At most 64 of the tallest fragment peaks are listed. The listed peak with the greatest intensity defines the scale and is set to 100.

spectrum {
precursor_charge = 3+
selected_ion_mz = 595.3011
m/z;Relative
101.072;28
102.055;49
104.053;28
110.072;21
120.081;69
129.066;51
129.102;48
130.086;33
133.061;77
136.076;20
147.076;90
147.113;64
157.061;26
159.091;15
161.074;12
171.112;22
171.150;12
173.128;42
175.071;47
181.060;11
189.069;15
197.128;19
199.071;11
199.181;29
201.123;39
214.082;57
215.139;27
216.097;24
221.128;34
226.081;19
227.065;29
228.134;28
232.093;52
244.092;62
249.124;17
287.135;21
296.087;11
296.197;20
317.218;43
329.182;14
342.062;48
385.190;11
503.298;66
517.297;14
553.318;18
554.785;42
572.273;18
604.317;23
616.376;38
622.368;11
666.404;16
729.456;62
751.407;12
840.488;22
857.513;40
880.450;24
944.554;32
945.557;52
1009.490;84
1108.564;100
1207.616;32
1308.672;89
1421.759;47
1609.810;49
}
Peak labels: y1 147.113 | y5 622.368 | y6 751.407 | y7 880.450 | y8 1009.490 | y9 1108.564 | y9(2+) 554.785 | y10 1207.616 | y10(2+) 604.317 | y11 1308.672 | y12 1421.759 | y14 1609.810 | b2 175.071 | b3 232.093 | y1-H2O 129.102 | y1-NH3 130.086 | b2-H2O 157.061 | b3-H2O 214.082 | a2 147.076 | int GM-CO 161.074 | int TV-CO 173.128 | int GM 189.069 | int LT-H2O 197.128 | int TV 201.123 | int LT 215.139 | int FT-CO 221.128 | int FT 249.124 | immonium E 102.055 | immonium M 104.053 | immonium F 120.081
Peptide call: SSGMLTVVEEEARFTK (99%)
Modifications: none
Chemical formula: C76H126N20O27S
Calculated mass: 1782.8822 Da
Precursor error: -0.4 ppm
Backbone bonds with an ion: 11 of 15
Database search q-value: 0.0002
Precursor neutral mass: 1782.881 Da

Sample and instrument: Sampled organism(s): Danio rerio. Sample details: material: larval heads. The digest was prepared with trypsin. Instrument | Q Exactive. Charge deconvolution was applied to those fragments whose charge was readable.